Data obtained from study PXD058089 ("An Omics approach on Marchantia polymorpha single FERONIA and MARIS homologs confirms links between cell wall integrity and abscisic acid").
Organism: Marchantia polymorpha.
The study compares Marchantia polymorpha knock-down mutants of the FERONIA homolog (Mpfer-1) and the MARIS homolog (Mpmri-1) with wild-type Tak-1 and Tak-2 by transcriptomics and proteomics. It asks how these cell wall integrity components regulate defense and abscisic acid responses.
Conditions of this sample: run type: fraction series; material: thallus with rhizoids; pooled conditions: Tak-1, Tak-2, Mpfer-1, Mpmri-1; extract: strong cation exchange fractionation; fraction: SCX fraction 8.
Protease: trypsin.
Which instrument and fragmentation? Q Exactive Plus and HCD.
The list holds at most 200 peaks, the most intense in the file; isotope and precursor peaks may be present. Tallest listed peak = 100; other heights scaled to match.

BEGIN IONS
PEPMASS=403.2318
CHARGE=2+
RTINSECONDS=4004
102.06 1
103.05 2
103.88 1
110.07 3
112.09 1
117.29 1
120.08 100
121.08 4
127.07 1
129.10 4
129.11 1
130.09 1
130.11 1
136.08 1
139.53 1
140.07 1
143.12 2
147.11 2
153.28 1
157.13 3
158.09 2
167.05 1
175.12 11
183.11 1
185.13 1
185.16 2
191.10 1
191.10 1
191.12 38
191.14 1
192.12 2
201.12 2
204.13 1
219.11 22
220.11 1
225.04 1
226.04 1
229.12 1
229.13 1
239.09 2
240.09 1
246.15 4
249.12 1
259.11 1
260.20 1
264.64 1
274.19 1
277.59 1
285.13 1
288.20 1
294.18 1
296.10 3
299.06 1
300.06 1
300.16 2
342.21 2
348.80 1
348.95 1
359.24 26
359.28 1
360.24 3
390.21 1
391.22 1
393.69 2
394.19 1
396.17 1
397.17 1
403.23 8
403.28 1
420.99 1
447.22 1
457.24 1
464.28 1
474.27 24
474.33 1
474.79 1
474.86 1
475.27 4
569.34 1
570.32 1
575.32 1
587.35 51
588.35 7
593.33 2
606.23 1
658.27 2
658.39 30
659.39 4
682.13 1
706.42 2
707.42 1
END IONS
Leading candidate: FALDIAR
ID confidence: firm
Monoisotopic mass: 804.4494 Da
Intensity explained: 82%
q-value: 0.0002
From protein: non-specific serine/threonine protein kinase (AXG93_2752s1760, A0A176VUW8)
Location: 274-280
Stretches of unproven order: none
Marked peaks: {"112.09": "imm(R-NH3)", "120.08": "imm(F)", "121.08": "imm(F) 13C", "157.13": "internal AL-CO", "158.09": "y1-NH3", "175.12": "y1", "185.13": "internal AL", "191.12": "a2", "192.12": "a2 13C", "201.12": "internal LD-CO", "219.11": "b2", "220.11": "b2 13C", "229.12": "internal LD", "229.13": "y2-NH3", "246.15": "y2", "294.18": "y5^2", "300.16": "internal ALD", "359.24": "y3", "360.24": "y3 13C", "403.23": "precursor^2", "447.22": "b4", "457.24": "y4-NH3", "474.27": "y4", "569.34": "y5-H2O", "570.32": "y5-NH3", "587.35": "y5", "588.35": "y5 13C", "658.39": "y6", "659.39": "y6 13C"}